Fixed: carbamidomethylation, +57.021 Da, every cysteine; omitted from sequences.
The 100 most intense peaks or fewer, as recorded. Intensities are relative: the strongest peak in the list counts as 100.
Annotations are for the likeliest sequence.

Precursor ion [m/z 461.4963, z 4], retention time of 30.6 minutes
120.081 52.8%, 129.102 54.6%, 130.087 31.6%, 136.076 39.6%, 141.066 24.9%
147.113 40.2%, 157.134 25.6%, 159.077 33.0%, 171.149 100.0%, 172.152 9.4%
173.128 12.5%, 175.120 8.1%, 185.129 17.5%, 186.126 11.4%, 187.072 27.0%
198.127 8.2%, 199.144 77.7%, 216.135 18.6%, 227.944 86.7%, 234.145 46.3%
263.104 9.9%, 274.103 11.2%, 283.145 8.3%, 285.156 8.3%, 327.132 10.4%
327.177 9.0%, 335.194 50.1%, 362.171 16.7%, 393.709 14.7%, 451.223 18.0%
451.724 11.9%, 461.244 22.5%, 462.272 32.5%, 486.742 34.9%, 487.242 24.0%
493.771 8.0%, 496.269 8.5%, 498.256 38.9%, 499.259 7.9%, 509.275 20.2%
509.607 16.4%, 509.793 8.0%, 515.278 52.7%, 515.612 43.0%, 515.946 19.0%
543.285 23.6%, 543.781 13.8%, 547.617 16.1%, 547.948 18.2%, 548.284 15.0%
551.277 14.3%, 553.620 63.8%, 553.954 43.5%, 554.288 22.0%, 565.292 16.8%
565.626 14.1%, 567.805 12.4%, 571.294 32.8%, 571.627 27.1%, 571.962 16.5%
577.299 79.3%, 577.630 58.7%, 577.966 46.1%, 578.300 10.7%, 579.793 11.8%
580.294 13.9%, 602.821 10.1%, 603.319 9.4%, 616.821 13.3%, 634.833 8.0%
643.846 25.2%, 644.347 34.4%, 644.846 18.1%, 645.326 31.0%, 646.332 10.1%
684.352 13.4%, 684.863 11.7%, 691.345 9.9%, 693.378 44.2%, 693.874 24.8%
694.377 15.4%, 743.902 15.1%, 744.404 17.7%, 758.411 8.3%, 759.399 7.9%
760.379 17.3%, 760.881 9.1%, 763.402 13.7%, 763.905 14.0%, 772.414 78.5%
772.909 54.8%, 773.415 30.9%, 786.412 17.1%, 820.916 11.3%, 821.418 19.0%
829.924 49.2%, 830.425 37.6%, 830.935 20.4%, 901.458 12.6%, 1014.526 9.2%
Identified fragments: 120.08 imm. F, 129.10 y1-H2O, 130.09 y1-NH3, 136.08 imm. Y, 141.07 internal GT-H2O, 147.11 y1, 157.13 a2, 159.08 internal GT, 185.13 b2, 187.07 internal AD, 216.14 y2-H2O, 234.15 y2, 274.10 internal DGT, 335.19 y3, 496.27 y12(3+), 498.26 y4, 499.26 y4 13C, 515.28 y13(3+), 515.61 y13(3+) 13C, 515.95 y13(3+) 13C2, 543.29 b10(2+), 543.78 b10(2+) 13C, 553.62 y14(3+), 553.95 y14(3+) 13C, 554.29 y14(3+) 13C2, 577.30 y15(3+), 577.63 y15(3+) 13C, 577.97 y15(3+) 13C2, 578.30 y15(3+) 13C3, 579.79 y9(2+), 580.29 y9(2+) 13C, 634.83 y10-H2O(2+), 643.85 y10(2+), 644.35 y10(2+) 13C, 644.85 y10(2+) 13C2, 645.33 y5, 646.33 y5 13C, 684.86 y11-NH3(2+), 693.38 y11(2+), 693.87 y11(2+) 13C, 694.38 y11(2+) 13C2, 743.90 y12(2+), 744.40 y12(2+) 13C, 758.41 y6, 763.40 y13-H2O(2+), 763.91 y13-NH3(2+), 772.41 y13(2+), 820.92 y14-H2O(2+), 821.42 y14-NH3(2+), 829.92 y14(2+), 830.43 y14(2+) 13C
Candidate: IADGTVKREDIFYTSK, almost certain, 99%
Calculated mass: 1841.9523 Da; Precursor mass error: +2.0 ppm; Bond coverage: 13 of 15; Observed mass: 1841.956 Da; Residues the ladder does not order: R8-D10

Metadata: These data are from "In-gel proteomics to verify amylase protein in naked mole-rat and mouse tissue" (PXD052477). The study's record names Mus musculus and Heterocephalus glaber. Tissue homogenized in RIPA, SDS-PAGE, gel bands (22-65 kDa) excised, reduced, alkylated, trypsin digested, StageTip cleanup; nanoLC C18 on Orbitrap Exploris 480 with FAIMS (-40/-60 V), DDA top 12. Sample conditions: extract: in-gel tryptic digest. The peptides come from proteins digested with trypsin. The spectra come from Orbitrap Exploris 480, and fragmentation was by HCD.